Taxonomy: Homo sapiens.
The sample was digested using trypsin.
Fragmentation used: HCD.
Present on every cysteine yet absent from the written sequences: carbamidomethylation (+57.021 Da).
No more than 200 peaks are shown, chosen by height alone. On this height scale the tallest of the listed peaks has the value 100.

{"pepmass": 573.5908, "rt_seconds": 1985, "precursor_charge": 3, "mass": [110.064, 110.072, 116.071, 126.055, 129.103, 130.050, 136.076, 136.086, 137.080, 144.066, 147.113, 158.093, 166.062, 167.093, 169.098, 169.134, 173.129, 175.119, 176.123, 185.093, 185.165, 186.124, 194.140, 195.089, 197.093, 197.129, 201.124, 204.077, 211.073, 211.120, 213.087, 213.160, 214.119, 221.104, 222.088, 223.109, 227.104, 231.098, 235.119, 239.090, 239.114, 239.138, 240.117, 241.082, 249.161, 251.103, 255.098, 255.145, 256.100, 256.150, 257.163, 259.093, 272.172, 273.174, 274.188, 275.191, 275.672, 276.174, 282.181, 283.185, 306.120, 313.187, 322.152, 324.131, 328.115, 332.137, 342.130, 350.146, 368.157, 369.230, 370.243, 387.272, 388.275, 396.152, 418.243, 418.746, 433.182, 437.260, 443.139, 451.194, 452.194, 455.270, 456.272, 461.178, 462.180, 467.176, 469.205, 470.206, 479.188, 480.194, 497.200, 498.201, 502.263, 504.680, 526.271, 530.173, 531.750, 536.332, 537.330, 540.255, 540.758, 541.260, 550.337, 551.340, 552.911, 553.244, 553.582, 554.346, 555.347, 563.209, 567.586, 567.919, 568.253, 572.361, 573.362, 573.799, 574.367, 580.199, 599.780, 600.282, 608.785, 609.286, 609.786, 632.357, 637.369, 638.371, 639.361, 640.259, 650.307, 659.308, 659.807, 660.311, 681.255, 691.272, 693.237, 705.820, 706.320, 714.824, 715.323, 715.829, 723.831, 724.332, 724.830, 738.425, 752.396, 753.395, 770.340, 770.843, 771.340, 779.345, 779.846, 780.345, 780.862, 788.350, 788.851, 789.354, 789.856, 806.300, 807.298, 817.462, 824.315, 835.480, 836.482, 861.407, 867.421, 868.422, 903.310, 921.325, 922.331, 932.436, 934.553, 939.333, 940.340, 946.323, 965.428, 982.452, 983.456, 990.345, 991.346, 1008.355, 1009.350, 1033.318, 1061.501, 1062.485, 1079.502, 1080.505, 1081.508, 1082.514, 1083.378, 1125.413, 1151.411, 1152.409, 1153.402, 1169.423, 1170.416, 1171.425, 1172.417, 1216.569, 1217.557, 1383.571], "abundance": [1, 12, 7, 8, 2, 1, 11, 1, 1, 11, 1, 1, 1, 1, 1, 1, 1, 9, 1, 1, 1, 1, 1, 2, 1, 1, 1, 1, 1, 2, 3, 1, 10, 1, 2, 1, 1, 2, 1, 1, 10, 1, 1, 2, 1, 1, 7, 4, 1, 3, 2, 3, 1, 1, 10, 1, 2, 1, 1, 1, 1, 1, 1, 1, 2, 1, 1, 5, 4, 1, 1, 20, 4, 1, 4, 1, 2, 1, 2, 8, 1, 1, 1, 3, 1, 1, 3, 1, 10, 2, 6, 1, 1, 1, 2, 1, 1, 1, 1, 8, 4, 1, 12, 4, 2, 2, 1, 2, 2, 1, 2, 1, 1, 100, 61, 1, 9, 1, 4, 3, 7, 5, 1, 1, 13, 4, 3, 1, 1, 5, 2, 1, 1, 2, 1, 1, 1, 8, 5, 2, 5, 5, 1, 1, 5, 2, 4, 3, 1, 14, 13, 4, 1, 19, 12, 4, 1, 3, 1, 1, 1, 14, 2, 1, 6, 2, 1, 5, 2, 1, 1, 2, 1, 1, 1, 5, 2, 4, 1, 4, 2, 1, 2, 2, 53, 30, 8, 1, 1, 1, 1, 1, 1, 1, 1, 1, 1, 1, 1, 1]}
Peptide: [Acetyl]-TEETHPDDDSYIVR (confidence 99%)
Molecular formula: C72H107N19O30
Calculated monoisotopic mass: 1717.7431 Da
Precursor error: +4.3 ppm
Matched intensity: 57%
From protein: Sprouty-related, EVH1 domain-containing protein 2 (SPRED2, Q7Z698)
Organism: Homo sapiens
Residues whose order the peaks leave open: none
What each peak is: 175.119 (y1) | 274.188 (y2) | 387.272 (y3) | 194.140 (y3^2+) | 550.337 (y4) | 275.672 (y4^2+) | 637.369 (y5) | 752.396 (y6) | 867.421 (y7) | 982.452 (y8) | 1079.502 (y9) | 540.255 (y9^2+) | 1216.569 (y10) | 608.785 (y10^2+) | 659.308 (y11^2+) | 723.831 (y12^2+) | 788.350 (y13^2+) | 144.066 (b1) | 640.259 (b5) | 1169.423 (b10) | 158.093 (y1-17) | 257.163 (y2-17) | 370.243 (y3-17) | 965.428 (y8-17) | 1061.501 (y9-18) | 1062.485 (y9-17) | 599.780 (y10-18^2+) | 650.307 (y11-18^2+) | 714.824 (y12-18^2+) | 779.345 (y13-18^2+) | 255.098 (b2-18) | 1151.411 (b10-18) | 116.071 (a1) | 567.586 (precursor-18^3+) | 185.093 (internal PD-28) | 185.165 (internal IV-28) | 211.120 (internal TH-28) | 213.087 (internal PD) | 213.160 (internal IV) | 221.104 (internal TH-18) | 223.109 (internal SY-28) | 231.098 (internal ET) | 235.119 (internal HP) | 239.114 (internal TH) | 241.082 (internal EE-18) | 251.103 (internal SY) | 259.093 (internal EE) | 328.115 (internal PDD) | 350.146 (internal HPD) | 368.157 (internal ETH) | 443.139 (internal PDDD) | 451.194 (internal THPD) | 497.200 (internal EETH) | 530.173 (internal PDDDS) | 693.237 (internal PDDDSY) | 110.072 (H immonium) | 136.076 (Y immonium) | 137.080 (Y immonium 13C) | 176.123 (y1 13C) | 240.117 (internal TH 13C) | 256.100 (b2-18 13C) | 275.191 (y2 13C) | 276.174 (y4^2+ 13C) | 388.275 (y3 13C) | 452.194 (internal THPD 13C) | 498.201 (internal EETH 13C) | 540.758 (y9^2+ 13C) | 541.260 (y9^2+ 13C2) | 551.340 (y4 13C) | 567.919 (precursor-18^3+ 13C) | 568.253 (precursor-18^3+ 13C2) | 600.282 (y10-18^2+ 13C) | 609.286 (y10^2+ 13C) | 609.786 (y10^2+ 13C2) | 638.371 (y5 13C) | 659.807 (y11^2+ 13C) | 660.311 (y11^2+ 13C2) | 715.323 (y12-18^2+ 13C) | 715.829 (y12-18^2+ 13C2) | 724.332 (y12^2+ 13C) | 724.830 (y12^2+ 13C2) | 753.395 (y6 13C) | 779.846 (y13-18^2+ 13C) | 780.345 (y13-18^2+ 13C2) | 788.851 (y13^2+ 13C) | 789.354 (y13^2+ 13C2) | 789.856 (y13^2+ 13C3) | 868.422 (y7 13C) | 983.456 (y8 13C) | 1080.505 (y9 13C) | 1081.508 (y9 13C2) | 1082.514 (y9 13C3) | 1152.409 (b10-18 13C) | 1170.416 (b10 13C)